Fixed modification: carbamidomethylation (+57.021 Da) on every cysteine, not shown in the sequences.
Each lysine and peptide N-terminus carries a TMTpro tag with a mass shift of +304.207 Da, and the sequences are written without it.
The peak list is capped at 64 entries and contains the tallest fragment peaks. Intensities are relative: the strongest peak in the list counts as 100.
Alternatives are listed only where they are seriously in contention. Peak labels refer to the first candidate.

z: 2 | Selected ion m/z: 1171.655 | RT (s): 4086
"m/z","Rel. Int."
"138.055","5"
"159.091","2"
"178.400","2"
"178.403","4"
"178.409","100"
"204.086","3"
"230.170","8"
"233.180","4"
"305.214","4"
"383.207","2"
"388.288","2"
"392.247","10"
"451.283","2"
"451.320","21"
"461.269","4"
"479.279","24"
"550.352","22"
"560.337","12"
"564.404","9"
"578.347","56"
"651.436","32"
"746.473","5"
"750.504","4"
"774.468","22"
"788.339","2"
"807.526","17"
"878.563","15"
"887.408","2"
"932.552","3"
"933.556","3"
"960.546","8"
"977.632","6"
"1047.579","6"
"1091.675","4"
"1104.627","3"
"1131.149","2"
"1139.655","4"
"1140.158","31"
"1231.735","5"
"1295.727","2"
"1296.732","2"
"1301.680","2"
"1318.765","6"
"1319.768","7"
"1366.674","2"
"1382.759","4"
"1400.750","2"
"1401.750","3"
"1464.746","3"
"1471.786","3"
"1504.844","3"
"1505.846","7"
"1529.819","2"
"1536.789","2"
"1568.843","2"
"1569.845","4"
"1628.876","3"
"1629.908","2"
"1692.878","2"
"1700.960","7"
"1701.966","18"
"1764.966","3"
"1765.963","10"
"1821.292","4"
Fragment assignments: 451.32 (y1), 564.40 (y2), 651.44 (y3), 750.50 (y4), 807.53 (y5), 878.56 (y6), 977.63 (y7), 1091.68 (y8), 1295.73 (y10), 1382.76 (y11), 1568.84 (y12), 1764.97 (y14), 392.25 (b1), 479.28 (b2), 578.35 (b3), 774.47 (b5), 960.55 (b6), 1047.58 (b7), 1464.75 (b11), 1231.74 (y10-CH4SO), 1318.77 (y11-CH4SO), 1504.84 (y12-CH4SO), 1700.96 (y14-CH4SO), 461.27 (b2-H2O), 560.34 (b3-H2O), 1301.68 (b10-CH4SO), 1400.75 (b11-CH4SO), 1471.79 (b12-CH4SO), 451.28 (a2), 550.35 (a3), 746.47 (a5), 932.55 (a6), 1139.66 (precursor-CH4SO++), 383.21 (int PVW), 159.09 (imm. W), 305.21 (tag ion), 933.56 (a6 M+1), 1296.73 (y10 M+1), 1319.77 (y11-CH4SO M+1), 1401.75 (b11-CH4SO M+1), 1569.85 (y12 M+1)
Candidate: SSVPVWSGM(ox)NVAGVSLK (firm)
Molecular formula: C92[13C]14H174N22[15N]4O30S
Calculated mass: 2341.2961 Da
Bond coverage: 14 of 16
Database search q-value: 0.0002
From protein: L-lactate dehydrogenase A chain (LDHA, P00338)
Observed mass: 2341.295 Da
Cleavage: one end was not made by the enzyme

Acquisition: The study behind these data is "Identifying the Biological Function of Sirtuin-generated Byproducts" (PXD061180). organism=Homo sapiens. The digest was prepared with trypsin. Tandem mass spectra were obtained on Orbitrap Fusion Lumos by means of HCD fragmentation.